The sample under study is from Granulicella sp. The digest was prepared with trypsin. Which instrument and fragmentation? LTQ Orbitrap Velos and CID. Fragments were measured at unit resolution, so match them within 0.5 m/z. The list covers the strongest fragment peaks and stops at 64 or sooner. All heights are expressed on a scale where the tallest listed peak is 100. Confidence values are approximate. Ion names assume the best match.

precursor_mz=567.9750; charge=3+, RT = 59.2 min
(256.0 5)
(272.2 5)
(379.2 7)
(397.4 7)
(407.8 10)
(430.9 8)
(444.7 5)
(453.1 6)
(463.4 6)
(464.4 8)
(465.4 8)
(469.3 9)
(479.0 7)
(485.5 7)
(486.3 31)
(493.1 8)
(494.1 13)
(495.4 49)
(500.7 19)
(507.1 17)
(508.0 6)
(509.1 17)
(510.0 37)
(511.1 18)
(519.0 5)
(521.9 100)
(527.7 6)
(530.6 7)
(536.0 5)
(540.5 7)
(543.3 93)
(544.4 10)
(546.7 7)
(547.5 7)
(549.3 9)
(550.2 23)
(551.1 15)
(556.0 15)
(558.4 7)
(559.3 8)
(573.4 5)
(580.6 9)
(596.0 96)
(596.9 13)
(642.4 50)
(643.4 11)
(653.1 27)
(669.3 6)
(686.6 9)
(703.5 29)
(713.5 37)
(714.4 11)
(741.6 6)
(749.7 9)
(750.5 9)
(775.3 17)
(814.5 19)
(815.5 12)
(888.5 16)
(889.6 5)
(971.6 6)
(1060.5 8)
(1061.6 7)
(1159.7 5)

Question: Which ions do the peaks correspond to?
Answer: {"y5²⁺": 272.2, "y8²⁺": 407.8, "b8²⁺": 444.7, "y9²⁺": 464.4, "b9-H2O²⁺": 486.3, "b9²⁺": 495.4, "y10²⁺": 521.9, "y5": 543.3, "y5 13C": 544.4, "b5": 573.4, "b11²⁺": 580.6, "y6": 642.4, "y6 13C": 643.4, "y7": 713.5, "y7 13C": 714.4, "b14²⁺": 749.7, "b7": 775.3, "y8": 814.5, "y8 13C": 815.5, "b8": 888.5, "b8 13C": 889.6, "b9-H2O": 971.6, "b10": 1060.5, "b10 13C": 1061.6, "b11": 1159.7}

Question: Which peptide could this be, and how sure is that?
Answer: AIQM[Oxidation]ISDITAVPEIGK (very strong, 99%)

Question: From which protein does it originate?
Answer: Polyribonucleotide nucleotidyltransferase (pnp, A0A7W8E554, Granulicella aggregans), residues 608 to 623 (not unique: other genes encoding it, 1).

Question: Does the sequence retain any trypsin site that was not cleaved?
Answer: Count: 0.